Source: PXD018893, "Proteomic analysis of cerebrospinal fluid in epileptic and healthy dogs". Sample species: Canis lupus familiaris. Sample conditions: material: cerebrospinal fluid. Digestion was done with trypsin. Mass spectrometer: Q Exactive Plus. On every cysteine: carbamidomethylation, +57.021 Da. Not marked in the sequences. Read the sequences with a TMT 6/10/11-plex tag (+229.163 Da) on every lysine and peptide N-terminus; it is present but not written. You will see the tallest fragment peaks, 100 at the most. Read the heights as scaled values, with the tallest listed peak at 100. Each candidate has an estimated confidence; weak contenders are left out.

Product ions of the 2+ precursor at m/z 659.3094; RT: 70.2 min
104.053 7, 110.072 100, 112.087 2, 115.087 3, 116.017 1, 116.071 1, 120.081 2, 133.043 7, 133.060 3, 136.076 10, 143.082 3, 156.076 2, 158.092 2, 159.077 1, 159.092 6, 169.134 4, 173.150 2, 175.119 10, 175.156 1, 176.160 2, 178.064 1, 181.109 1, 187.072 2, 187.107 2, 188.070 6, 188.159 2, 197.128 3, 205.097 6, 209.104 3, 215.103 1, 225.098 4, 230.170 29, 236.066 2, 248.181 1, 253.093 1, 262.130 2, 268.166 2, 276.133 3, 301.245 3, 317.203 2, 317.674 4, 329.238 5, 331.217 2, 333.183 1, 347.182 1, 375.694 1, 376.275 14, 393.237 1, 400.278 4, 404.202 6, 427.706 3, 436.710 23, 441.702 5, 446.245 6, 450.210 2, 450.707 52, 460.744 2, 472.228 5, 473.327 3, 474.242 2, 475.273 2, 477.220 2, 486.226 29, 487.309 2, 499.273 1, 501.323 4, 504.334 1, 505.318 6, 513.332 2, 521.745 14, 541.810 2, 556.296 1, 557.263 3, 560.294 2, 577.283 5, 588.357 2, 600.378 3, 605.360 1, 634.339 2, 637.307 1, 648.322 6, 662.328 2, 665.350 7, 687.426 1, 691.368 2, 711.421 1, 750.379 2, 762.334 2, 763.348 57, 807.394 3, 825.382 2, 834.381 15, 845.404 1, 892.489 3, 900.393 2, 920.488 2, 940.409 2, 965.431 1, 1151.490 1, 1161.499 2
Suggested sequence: SEMADHAAAW - secure
Formula: C54[13C]4H85N14[15N]O18S | Precursor mass error: +1.5 ppm | Explained intensity: 60%
Identified fragments:
ion	m/z
H immonium	110.072
b5	763.348
b6^2	450.707
b7^2	486.226
whole tag	230.170
b8^2	521.745
M immonium	104.053
W immonium	159.092
y1	205.097
b4	648.322
b2	446.245
b3	577.283
b6-18^2	441.702
internal-DH-28	225.098
b9^2	557.263
internal-HA	209.104
internal-AA	143.082
internal-AA-28	115.087
y2	276.133
internal-AD	187.072
b7-18^2	477.220
b1	317.203
internal-HA-28	181.109
internal-DH	253.093
internal-AD-28	159.077